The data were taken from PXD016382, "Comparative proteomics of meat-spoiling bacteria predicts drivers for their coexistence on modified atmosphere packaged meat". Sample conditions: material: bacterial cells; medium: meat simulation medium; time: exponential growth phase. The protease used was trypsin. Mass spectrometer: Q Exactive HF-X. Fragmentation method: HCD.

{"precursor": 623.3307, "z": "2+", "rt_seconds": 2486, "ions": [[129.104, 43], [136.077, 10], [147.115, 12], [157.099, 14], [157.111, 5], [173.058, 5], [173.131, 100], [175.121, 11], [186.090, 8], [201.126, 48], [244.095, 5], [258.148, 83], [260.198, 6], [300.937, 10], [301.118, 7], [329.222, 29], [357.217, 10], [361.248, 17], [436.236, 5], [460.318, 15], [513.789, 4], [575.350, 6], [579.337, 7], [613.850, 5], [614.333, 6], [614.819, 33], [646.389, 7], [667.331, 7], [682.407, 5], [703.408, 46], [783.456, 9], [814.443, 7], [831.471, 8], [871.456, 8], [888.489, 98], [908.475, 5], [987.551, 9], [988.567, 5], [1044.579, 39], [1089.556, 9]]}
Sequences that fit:
1. RFAYEIAGYR	90%
Theoretical neutral mass: 1244.6302 Da | Mass error: +13.3 ppm | Cleavages seen: 4 of 9 | Neutral mass: 1244.647 Da
Identified fragments:
ion	m/z
imm. Y	136.077
y1	175.121
parent-NH3²⁺	614.819
b5	667.331
b8	908.475
y9	1089.556